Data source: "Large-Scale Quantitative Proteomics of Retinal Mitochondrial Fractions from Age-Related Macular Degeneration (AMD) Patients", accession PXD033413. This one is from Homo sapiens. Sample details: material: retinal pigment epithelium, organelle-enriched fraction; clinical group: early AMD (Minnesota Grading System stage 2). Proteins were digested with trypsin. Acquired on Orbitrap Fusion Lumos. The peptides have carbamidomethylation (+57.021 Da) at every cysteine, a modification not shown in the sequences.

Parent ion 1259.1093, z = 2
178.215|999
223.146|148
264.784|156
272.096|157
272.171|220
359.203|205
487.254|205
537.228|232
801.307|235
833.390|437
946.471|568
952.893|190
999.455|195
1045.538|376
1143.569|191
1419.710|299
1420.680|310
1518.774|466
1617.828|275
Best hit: [-17.0265]-QLADGSMDVVVCTLVLCSVQSPR
Estimated confidence: 0.90
PTMs: cyclisation to pyroglutamate on the N-terminus
Theoretical neutral mass: 2516.2073 Da
Backbone bonds with an ion: 10 of 22
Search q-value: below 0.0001
From protein: Thiol S-methyltransferase TMT1B (TMT1B, Q6UX53)
Residues: 132-154
Species: Homo sapiens
Order not shown by the fragments: Q1-D8, C12-L14, C17-V19, P22-R23
Peak labels:
- 272.171: y2
- 359.203: y3
- 487.254: y4
- 537.228: b6-H2O
- 801.307: b8
- 833.390: y7
- 946.471: y8
- 999.455: b10
- 1045.538: y9
- 1419.710: y12
- 1518.774: y13
- 1617.828: y14